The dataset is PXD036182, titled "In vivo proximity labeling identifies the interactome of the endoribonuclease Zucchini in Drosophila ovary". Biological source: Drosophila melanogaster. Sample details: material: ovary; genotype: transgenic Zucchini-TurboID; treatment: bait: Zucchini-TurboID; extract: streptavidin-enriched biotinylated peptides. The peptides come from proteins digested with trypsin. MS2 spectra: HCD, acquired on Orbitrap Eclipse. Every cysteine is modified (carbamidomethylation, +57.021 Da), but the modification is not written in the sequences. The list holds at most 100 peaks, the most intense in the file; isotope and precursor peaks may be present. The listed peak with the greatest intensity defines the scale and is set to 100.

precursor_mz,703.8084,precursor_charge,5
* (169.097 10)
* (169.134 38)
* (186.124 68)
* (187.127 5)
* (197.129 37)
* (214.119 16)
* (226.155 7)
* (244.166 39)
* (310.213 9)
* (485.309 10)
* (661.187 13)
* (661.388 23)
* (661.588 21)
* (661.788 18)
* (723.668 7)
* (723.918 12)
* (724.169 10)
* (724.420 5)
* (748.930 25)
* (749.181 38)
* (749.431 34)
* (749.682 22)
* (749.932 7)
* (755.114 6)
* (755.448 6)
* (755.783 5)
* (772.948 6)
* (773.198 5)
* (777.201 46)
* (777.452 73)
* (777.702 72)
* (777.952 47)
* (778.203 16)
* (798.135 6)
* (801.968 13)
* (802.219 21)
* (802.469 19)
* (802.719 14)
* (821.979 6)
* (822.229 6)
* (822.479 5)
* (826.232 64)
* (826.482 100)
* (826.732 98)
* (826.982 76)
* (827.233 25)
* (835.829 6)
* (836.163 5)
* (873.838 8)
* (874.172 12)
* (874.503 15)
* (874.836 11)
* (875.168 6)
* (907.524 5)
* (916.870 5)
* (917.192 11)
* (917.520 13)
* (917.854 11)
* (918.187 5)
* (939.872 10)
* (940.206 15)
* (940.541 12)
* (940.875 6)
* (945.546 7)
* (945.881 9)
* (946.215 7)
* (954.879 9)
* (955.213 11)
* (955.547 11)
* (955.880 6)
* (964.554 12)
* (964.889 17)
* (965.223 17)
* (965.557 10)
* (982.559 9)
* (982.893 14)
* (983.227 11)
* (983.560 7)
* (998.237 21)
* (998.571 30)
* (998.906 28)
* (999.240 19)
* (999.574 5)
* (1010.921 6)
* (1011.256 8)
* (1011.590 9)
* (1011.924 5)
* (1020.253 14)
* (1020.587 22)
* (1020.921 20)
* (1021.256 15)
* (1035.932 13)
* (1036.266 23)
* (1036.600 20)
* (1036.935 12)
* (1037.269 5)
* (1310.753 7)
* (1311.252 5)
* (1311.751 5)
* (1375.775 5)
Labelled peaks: 186.124 a2 | 187.127 a2 isotope | 214.119 b2 | 226.155 y2-H2O | 244.166 y2 | 310.213 int. PVI | 485.309 y4 | 661.187 y29^5 | 661.388 y11-H2O++ | 755.114 y19+++ | 755.448 y19+++ isotope | 755.783 y19+++ 2nd isotope | 873.838 y22+++ | 874.172 y22+++ isotope | 874.503 y22+++ 2nd isotope | 874.836 y22+++ 3rd isotope | 907.524 y8 | 945.546 y24+++ | 945.881 y24+++ isotope | 946.215 y24+++ 2nd isotope | 964.554 y25+++ | 964.889 y25+++ isotope | 965.223 y25+++ 2nd isotope | 965.557 y25+++ 3rd isotope | 998.237 y26+++ | 998.571 y26+++ isotope | 998.906 y26+++ 2nd isotope | 999.240 y26+++ 3rd isotope | 1035.932 y27+++ | 1036.266 y27+++ isotope | 1036.600 y27+++ 2nd isotope | 1036.935 y27+++ 3rd isotope
Assignment: NVPVITGSKDLQNVNITLRILYRPIPDQLPK (near certain, 99%)
Molecular formula: C159H268N44O45; Calculated mass: 3514.0035 Da; Explained intensity: 28%; Backbone bonds with an ion: 10 of 30; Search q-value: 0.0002; Order not shown by the fragments: N1-V2, P3-V4, S8-K9, D10-Q12, N13-R23, P24-D27, Q28-L29, P30-K31